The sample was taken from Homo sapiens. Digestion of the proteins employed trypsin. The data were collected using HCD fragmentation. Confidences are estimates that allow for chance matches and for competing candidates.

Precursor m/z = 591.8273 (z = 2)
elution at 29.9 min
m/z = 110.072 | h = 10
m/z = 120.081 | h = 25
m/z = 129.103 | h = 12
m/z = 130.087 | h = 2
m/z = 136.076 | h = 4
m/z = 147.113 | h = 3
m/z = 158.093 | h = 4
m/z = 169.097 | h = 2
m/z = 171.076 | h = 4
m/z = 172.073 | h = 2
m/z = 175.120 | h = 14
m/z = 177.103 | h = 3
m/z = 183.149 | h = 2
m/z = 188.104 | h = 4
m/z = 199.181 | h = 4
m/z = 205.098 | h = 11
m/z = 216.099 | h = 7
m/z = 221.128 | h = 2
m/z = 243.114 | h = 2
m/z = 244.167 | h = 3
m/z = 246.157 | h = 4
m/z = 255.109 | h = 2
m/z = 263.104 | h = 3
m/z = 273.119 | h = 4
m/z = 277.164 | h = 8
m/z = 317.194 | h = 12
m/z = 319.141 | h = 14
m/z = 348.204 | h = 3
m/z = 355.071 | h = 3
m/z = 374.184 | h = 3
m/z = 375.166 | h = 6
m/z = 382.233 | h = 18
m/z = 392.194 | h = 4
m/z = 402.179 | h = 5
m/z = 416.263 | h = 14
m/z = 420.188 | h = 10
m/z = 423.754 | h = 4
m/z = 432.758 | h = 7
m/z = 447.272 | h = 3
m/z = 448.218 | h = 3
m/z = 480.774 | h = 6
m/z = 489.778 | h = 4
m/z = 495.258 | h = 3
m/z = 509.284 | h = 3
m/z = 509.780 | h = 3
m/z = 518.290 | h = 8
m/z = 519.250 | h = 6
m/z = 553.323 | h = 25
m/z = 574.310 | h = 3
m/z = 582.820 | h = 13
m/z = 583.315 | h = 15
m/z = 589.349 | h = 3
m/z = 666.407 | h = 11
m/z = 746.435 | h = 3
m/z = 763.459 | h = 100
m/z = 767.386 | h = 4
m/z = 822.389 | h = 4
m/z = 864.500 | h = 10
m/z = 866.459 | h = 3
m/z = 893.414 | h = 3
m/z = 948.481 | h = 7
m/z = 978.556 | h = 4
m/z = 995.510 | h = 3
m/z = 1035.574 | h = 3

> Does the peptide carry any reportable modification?
No.

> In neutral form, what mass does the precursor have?
By the relation M = (m/z − 1.00728) × 2, M is 1181.640 Da.

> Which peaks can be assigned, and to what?
y1+ +R 175.120
y2+ +A 246.157
y3+ +A 317.194
y4+ +V 416.263
y5+ +H 553.323
y5++ 277.164
y6+ +L 666.407
y7+ +P 763.459
y7++ 382.233
y8+ +T 864.500
y8++ 432.758
y9+ +N 978.556
y9++ 489.778
y10+ +G 1035.574
y10++ 518.290
b2+ +FG 205.098
b3+ +N 319.141
b4+ +T 420.188
b7+ +PLH 767.386
b8+ +V 866.459
y1-NH3+ 158.093
y7-NH3+ 746.435
y8-H2O++ 423.754
y9-H2O++ 480.774
y10-H2O++ 509.284
y10-NH3++ 509.780
b4-H2O+ 402.179
a2+ 177.103
a4+ 392.194
parent-H2O++ 582.820
parent-NH3++ 583.315
internal-GN 172.073
internal-NT-CO 188.104
internal-NT 216.099
internal-GNT-H2O 255.109
internal-GNT 273.119
internal-PLH 348.204
internal-PLHV 447.272
internal-PLHVAA 589.349
imm. H 110.072
imm. F 120.081

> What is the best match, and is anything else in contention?
FGNTPLHVAAR
Confidence in the match: 99%
Could also be: -

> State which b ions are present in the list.
b2, b3, b4, b7 and b8.

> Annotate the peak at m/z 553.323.
Ion: y5+. m/z: 553.323. Corresponds to the last 5 residues (HVAAR), charge 1+.

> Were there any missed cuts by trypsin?
Missed sites: 0.